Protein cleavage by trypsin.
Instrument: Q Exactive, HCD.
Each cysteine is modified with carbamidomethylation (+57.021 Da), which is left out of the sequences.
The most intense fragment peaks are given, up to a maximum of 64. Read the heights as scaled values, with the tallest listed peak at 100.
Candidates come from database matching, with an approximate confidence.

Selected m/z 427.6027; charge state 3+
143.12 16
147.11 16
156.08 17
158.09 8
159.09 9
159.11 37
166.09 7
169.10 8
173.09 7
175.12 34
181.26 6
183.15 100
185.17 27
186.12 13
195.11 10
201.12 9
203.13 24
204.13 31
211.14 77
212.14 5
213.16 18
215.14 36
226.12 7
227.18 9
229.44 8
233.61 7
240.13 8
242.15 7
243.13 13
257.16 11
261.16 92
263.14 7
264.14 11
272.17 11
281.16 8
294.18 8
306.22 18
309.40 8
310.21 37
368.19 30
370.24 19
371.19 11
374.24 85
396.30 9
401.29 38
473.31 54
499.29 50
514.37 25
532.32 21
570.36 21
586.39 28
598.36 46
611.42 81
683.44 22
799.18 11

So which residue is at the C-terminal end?
K, lysine.

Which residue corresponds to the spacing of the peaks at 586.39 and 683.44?
The distance between the peaks is 97.05, which fits the residue mass of proline (P), 97.05.

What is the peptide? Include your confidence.
KGALEVPLVIGGK (high)

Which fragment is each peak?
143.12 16 unknown
147.11 16 y1
156.08 17 unknown
158.09 8 unknown
159.09 9 unknown
159.11 37 unknown
166.09 7 unknown
169.10 8 b2-NH3
173.09 7 unknown
175.12 34 unknown
181.26 6 unknown
183.15 100 unknown
185.17 27 unknown
186.12 13 b2
195.11 10 unknown
201.12 9 unknown
203.13 24 unknown
204.13 31 y2
211.14 77 unknown
212.14 5 unknown
213.16 18 unknown
215.14 36 unknown
226.12 7 unknown
227.18 9 unknown
229.44 8 unknown
233.61 7 unknown
240.13 8 b3-NH3
242.15 7 internal-GAL
243.13 13 unknown
257.16 11 b3
261.16 92 y3
263.14 7 unknown
264.14 11 unknown
272.17 11 unknown
281.16 8 unknown
294.18 8 unknown
306.22 18 unknown
309.40 8 unknown
310.21 37 internal-VPL
368.19 30 unknown
370.24 19 b4
371.19 11 internal-GALE
374.24 85 y4
396.30 9 unknown
401.29 38 unknown
473.31 54 y5
499.29 50 b5
514.37 25 unknown
532.32 21 unknown
570.36 21 a6
586.39 28 y6
598.36 46 b6
611.42 81 unknown
683.44 22 y7
799.18 11 unknown